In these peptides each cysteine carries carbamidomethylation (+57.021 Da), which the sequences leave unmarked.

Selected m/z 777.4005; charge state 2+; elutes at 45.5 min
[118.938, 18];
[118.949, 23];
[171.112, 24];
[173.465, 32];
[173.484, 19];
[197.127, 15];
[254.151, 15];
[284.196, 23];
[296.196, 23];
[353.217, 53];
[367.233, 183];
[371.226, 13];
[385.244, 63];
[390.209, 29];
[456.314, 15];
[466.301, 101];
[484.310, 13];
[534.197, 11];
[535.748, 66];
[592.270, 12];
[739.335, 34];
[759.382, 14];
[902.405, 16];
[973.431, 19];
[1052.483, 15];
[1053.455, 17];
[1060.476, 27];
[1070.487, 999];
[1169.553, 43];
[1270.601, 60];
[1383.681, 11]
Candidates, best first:
1. AVITVPAYFSDSQR [0.99]
Monoisotopic mass: 1552.7886 Da
Precursor error: -1.4 ppm
Intensity explained: 88%
Bond coverage: 9 of 13
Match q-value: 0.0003
Observed mass: 1552.786 Da
Order not fixed by the main ion series: A1-V2, S10-D11, S12-R14
Assignments: 171.112 -> b2, 197.127 -> internal-VP, 284.196 -> b3, 367.233 -> b4-18, 385.244 -> b4, 390.209 -> y3, 456.314 -> a5, 466.301 -> b5-18, 484.310 -> b5, 535.748 -> y9(2+), 592.270 -> y5, 739.335 -> y6, 902.405 -> y7, 973.431 -> y8, 1052.483 -> y9-18, 1053.455 -> y9-17, 1070.487 -> y9, 1169.553 -> y10, 1270.601 -> y11, 1383.681 -> y12

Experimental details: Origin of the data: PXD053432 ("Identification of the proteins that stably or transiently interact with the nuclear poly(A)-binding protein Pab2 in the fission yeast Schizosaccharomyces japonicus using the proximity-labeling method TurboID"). Sample organism: Schizosaccharomyces japonicus. Recorded for this sample: material: vegetative cells; genotype: Pab2-TurboID fusion; treatment: bait: Pab2-TurboID proximity labeling; extract: streptavidin enrichment of biotinylated proteins. Proteins were proteolysed with trypsin. For these measurements the instrument was Orbitrap Fusion and fragmentation was done by HCD.